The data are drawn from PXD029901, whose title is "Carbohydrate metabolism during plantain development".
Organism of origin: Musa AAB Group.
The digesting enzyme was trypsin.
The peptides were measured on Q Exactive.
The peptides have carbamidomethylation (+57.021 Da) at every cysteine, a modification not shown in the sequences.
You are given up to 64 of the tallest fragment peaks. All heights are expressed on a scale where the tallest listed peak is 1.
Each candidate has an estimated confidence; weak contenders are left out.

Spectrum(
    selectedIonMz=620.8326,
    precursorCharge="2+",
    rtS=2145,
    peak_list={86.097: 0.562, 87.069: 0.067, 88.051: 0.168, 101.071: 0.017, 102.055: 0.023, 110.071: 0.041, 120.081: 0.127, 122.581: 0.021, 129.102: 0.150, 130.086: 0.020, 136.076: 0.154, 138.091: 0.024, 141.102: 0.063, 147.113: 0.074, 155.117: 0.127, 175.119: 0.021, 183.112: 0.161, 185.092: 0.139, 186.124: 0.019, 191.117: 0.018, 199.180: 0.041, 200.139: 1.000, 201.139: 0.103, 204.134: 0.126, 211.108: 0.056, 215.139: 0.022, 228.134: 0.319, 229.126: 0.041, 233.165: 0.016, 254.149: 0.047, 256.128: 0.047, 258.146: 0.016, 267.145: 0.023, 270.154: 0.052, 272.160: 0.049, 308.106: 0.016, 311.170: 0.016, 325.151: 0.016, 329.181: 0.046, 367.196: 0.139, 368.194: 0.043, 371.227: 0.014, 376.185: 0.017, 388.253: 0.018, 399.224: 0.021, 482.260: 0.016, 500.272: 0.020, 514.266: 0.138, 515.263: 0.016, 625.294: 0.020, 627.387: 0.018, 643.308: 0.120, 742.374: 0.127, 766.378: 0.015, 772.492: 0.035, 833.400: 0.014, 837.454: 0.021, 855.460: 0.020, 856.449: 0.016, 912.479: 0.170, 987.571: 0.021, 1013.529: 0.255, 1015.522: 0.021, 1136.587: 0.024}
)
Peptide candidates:
* NLTGLVEFYGK | 0.99
Molecular formula: C58H89N13O17
Mass error: +0.6 ppm
Neutral mass: 1239.651 Da
Stretches of unproven order: N1-L2
Explained peaks: Imm-L/I 86.10, Imm-E 102.06, Imm-F 120.08, y1-H2O 129.10, y1-NH3 130.09, Imm-Y 136.08, y1 147.11, y2-H2O 186.12, a2 200.14, y2 204.13, b2-NH3 211.11, int(LT) 215.14, b2 228.13, int(LTG-H2O) 254.15, int(LTG) 272.16, b3-H2O 311.17, b3 329.18, y3 367.20, b4-H2O 368.19, int(TGLV) 371.23, int(VEF) 376.19, int(GLVE) 399.22, b5-NH3 482.26, y4 514.27, y5-H2O 625.29, y5 643.31, y6 742.37, y7-H2O 837.45, y7 855.46, b8-H2O 856.45, y8 912.48, y9 1013.53